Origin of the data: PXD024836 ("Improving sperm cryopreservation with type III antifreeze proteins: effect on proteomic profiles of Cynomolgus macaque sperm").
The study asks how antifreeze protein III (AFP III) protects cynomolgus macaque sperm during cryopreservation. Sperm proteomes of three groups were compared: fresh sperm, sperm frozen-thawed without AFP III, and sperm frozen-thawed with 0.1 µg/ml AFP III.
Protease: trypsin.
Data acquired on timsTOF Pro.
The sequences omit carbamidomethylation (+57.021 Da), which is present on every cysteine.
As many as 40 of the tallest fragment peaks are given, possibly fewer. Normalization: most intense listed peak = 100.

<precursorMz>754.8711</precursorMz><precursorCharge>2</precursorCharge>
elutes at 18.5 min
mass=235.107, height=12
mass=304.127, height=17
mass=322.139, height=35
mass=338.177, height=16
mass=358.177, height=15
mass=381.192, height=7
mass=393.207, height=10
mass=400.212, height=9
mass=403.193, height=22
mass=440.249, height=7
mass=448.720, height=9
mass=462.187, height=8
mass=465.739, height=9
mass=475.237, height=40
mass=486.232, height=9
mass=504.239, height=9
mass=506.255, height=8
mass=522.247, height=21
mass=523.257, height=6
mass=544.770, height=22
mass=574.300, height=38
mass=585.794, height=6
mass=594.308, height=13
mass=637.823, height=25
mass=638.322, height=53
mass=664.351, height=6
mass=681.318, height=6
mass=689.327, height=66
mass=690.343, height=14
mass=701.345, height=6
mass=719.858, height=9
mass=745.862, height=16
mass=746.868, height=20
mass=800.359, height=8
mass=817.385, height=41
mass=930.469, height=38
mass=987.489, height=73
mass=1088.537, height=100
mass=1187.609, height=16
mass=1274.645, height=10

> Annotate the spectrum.
338.177 -> y2 +YR, 475.237 -> y3 +H, 574.300 -> y4 +V, 689.327 -> y5 +D, 817.385 -> y6 +Q, 930.469 -> y7 +L, 465.739 -> y7^2, 987.489 -> y8 +G, 1088.537 -> y9 +T, 544.770 -> y9^2, 1187.609 -> y10 +V, 594.308 -> y10^2, 1274.645 -> y11 +S, 637.823 -> y11^2, 235.107 -> b2 +AY, 322.139 -> b3 +S, 522.247 -> b5 +VT, 800.359 -> y6-NH3, 585.794 -> y10-NH3^2, 304.127 -> b3-H2O, 403.193 -> b4-H2O, 504.239 -> b5-H2O, 745.862 -> precursor-H2O^2, 400.212 -> internal TGLQ

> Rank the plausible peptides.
{"AYSVTGLQDVHYR": "confident"}

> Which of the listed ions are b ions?
b2, b3 and b5.

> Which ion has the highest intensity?
m/z 1088.537 is labelled y9, which refers to the last 9 residues (TGLQDVHYR), charge 1+.

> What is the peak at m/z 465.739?
m/z 465.739 represents y7^2, namely the last 7 residues (LQDVHYR), charge 2+.